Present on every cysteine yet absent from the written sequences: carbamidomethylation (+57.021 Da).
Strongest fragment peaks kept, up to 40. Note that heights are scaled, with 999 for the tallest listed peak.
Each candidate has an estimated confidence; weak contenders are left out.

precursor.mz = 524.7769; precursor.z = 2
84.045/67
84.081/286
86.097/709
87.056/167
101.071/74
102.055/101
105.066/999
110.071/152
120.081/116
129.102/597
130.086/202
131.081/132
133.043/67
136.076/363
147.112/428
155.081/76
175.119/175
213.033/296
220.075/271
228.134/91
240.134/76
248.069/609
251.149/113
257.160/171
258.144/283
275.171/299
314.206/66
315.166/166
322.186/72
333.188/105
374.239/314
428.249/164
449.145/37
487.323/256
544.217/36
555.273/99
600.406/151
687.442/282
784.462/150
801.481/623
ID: SCNSLLVQK - high, 99%
Modified residues: only the fixed ones | Molecular formula: C43H77N13O15S | Error: +0.9 ppm | Intensity explained: 70% | Protein match: RNA helicase (100680149, A0A7M7GCF6) | Position in protein: 323-331 | Protein's organism: Nasonia vitripennis | Precursor neutral mass: 1047.539 Da
Interpreted peaks:
147.112,y1
275.171,y2
374.239,y3
487.323,y4
600.406,y5
687.442,y6
801.481,y7
248.069,b2
449.145,b4
129.102,y1-H2O
130.086,y1-NH3
257.160,y2-H2O
258.144,y2-NH3
784.462,y7-NH3
544.217,b5-H2O
220.075,a2
228.134,VQ internal
314.206,SLL internal
315.166,NSL internal
428.249,NSLL internal
84.045,immonium Q-NH3
84.081,immonium K-NH3
86.097,immonium L/I
87.056,immonium N
101.071,immonium Q
133.043,immonium C(cam)

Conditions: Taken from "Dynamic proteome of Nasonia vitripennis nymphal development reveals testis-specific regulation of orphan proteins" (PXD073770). This sample is of Nasonia vitripennis origin. Protease for the digest: trypsin. Instrument used: Q Exactive HF.